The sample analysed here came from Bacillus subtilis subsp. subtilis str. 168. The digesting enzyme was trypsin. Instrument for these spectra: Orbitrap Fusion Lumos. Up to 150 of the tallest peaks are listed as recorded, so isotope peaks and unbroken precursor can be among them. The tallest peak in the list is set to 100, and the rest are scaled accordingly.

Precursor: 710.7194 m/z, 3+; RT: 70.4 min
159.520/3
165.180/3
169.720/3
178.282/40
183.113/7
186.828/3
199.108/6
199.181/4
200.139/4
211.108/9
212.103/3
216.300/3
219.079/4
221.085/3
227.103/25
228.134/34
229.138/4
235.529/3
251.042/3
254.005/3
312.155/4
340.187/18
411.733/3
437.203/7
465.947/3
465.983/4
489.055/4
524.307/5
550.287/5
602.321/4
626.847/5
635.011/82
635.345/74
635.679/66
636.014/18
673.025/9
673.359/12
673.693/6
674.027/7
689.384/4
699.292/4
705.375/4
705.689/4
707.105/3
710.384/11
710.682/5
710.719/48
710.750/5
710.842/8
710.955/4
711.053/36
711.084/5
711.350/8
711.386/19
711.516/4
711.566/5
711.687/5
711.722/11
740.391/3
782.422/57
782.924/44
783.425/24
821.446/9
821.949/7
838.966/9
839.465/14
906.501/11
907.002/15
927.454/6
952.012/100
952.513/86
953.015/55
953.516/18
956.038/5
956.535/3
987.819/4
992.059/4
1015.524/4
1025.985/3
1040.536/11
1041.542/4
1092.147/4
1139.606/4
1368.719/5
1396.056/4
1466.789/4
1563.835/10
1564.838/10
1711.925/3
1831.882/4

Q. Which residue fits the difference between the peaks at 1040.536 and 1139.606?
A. The separation is 99.070, consistent with valine (V) at residue mass 99.068.

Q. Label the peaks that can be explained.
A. 199.108 -> internal PE-CO | 200.139 -> a2+ | 211.108 -> b2-NH3+ | 212.103 -> internal NP | 227.103 -> internal PE | 228.134 -> b2+ | 229.138 -> b2+ M+1 | 312.155 -> internal PVD | 340.187 -> internal PEI | 437.203 -> b4-NH3+ | 524.307 -> internal PVDLV | 550.287 -> b5-NH3+ | 626.847 -> y11++ | 635.011 -> y17+++ | 635.345 -> y17+++ M+1 | 635.679 -> y17+++ M+2 | 636.014 -> y17+++ M+3 | 673.025 -> y18+++ | 673.359 -> y18+++ M+1 | 673.693 -> y18+++ M+2 | 674.027 -> y18+++ M+3 | 710.719 -> precursor+++ | 782.422 -> y14++ | 782.924 -> y14++ M+1 | 783.425 -> y14++ M+2 | 821.446 -> b15++ | 821.949 -> b15++ M+1 | 838.966 -> y15++ | 839.465 -> y15++ M+1 | 927.454 -> y8+ | 952.012 -> y17++ | 952.513 -> y17++ M+1 | 953.015 -> y17++ M+2 | 953.516 -> y17++ M+3 | 1040.536 -> y9+ | 1041.542 -> y9+ M+1 | 1139.606 -> y10+ | 1466.789 -> y13+ | 1563.835 -> y14+ | 1564.838 -> y14+ M+1

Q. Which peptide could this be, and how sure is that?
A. INPEIPVDLVIDHSVQVDK
ID confidence: 0.99